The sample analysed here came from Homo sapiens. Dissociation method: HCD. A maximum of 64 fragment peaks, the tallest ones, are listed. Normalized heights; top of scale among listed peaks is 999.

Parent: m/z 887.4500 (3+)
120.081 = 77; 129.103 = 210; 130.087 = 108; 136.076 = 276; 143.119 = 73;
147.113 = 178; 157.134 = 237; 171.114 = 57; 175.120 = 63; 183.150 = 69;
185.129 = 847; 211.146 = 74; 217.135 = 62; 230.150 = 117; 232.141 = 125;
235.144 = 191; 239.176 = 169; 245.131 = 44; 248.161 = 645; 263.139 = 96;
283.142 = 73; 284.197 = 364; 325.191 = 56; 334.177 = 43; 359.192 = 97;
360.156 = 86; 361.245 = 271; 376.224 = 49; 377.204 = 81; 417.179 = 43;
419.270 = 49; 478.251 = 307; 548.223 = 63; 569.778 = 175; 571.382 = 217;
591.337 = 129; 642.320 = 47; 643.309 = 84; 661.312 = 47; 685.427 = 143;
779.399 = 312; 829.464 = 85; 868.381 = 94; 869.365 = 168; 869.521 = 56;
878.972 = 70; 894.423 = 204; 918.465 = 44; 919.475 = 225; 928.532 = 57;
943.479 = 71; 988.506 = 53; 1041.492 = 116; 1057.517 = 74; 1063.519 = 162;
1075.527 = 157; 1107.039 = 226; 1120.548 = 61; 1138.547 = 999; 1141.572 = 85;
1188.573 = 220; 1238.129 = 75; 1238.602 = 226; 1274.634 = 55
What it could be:
  VTSVKDAKIAVYSC[Carbamidomethyl]PFDGMITETK 0.90
Precursor mass error: +1.7 ppm
Source protein: T-complex protein 1 subunit theta (CCT8, P50990)
Protein positions: 231-254
Protein's organism: Homo sapiens
Residues the ladder does not order: V1-C14, G18-M19
Explained peaks: 1138.547: y10 | 248.161: y2 | 284.197: int(IAV) | 779.399: y7 | 478.251: y4 | 136.076: immonium Y | 129.103: y1-H2O | 894.423: y8 | 147.113: y1 | 569.778: y10²⁺ | 591.337: y5 | 230.150: y2-H2O | 1041.492: y9 | 130.087: y1-NH3 | 359.192: y3-H2O | 360.156: int(PFD) | 377.204: y3 | 120.081: immonium F | 548.223: int(PFDGM) | 417.179: int(PFDG) | 334.177: int(AVY)